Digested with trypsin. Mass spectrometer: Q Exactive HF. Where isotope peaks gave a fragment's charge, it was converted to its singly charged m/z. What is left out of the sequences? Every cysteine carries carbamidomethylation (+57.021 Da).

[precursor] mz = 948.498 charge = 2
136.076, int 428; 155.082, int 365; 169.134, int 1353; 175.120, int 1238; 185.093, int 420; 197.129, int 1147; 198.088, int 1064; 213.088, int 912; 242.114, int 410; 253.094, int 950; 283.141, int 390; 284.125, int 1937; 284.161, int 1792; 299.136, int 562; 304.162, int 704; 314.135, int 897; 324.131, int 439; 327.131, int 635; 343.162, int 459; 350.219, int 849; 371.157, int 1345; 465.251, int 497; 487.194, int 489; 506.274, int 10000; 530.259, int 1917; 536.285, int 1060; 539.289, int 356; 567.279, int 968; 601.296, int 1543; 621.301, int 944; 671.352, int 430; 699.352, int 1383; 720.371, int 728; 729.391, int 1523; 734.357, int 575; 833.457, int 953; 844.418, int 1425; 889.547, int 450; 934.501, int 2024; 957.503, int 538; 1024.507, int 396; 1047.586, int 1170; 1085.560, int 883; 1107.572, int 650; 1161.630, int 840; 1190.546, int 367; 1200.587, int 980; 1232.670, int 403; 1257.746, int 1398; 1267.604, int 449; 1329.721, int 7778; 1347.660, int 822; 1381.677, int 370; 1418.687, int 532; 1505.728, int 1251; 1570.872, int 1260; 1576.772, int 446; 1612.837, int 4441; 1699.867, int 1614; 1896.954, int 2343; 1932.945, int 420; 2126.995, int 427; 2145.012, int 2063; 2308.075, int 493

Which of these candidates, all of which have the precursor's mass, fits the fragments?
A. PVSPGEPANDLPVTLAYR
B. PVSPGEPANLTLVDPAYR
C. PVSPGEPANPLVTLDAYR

B
b and y ions matched: 10 for A, 15 for B and 10 for C.

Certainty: 0.99
Peak assignments:
175.120,y1 +R
506.274,y4 +PAY
621.301,y5 +D
720.371,y6 +V
833.457,y7 +L
934.501,y8 +T
1047.586,y9 +L
1161.630,y10 +N
1232.670,y11 +A
1329.721,y12 +P
1612.837,y15 +PGE
1699.867,y16 +S
197.129,b2 +PV
284.161,b3 +S
567.279,b6 +PGE
169.134,a2
155.082,internal PG
185.093,internal SP
213.088,internal DP
242.114,internal SPG
283.141,internal PAN
284.125,internal PGE
371.157,internal SPGE
136.076,Y immonium